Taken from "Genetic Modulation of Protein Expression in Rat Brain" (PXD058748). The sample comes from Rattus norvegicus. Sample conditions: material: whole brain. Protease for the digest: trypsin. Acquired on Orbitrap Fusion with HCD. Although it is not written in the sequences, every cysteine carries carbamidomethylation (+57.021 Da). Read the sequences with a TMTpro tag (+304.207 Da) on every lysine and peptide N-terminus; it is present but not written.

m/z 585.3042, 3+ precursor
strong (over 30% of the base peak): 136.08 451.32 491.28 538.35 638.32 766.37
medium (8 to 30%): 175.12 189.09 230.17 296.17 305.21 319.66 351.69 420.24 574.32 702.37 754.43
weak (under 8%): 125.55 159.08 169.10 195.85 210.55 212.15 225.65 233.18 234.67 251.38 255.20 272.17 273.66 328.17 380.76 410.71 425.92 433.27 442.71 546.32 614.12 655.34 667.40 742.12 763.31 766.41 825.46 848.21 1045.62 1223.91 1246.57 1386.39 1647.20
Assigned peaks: 451.32 (y1); 538.35 (y2); 667.40 (y3); 754.43 (y4); 825.46 (y5); 420.24 (b1); 491.28 (b2); 638.32 (b3); 766.37 (b4); 574.32 (b3-64); 702.37 (b4-64); 159.08 (internal AS); 136.08 (Imm-Y); 305.21 (cleaved tag)
Best match: DAM(+15.99)QYASESK
Match confidence: 99%
PTMs: oxidation on M3
Monoisotopic mass: 1752.8849 Da
Cleavages seen: 9 of 9
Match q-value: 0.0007
Protein: Clathrin heavy chain 1 (Cltc, P11442)
Residues: 1536-1545